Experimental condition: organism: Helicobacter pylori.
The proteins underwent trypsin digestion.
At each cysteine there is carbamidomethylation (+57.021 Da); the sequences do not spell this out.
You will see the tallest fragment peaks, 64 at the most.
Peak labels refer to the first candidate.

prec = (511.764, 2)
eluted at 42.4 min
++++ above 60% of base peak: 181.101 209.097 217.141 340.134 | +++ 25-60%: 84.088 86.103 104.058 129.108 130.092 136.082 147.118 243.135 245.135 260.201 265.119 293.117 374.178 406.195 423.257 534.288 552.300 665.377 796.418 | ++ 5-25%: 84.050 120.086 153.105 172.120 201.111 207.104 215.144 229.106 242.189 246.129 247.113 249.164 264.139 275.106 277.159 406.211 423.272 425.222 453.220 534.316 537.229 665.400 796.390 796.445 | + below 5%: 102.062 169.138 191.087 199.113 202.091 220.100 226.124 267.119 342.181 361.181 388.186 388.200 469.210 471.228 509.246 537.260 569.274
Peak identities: 147.118 is y1, 260.201 is y2, 423.257 is y3, 552.300 is y4, 665.377 is y5, 796.418 is y6, 471.228 is b4, 242.189 is y2-H2O, 534.288 is y4-H2O, 209.097 is b2-H2O, 340.134 is b3-H2O, 453.220 is b4-H2O, 199.113 is a2, 342.181 is internal-PMI, 374.178 is internal-MIE, 388.186 is internal-IEY-H2O, 406.195 is internal-IEY, 537.229 is internal-MIEY
Proposed peptide: EPMIEYLK (99%)
From protein: Aconitate hydratase B (acnB, P56418) | Species: Helicobacter pylori | Neutral mass: 1021.513 Da | Residues the ladder does not order: E1-P2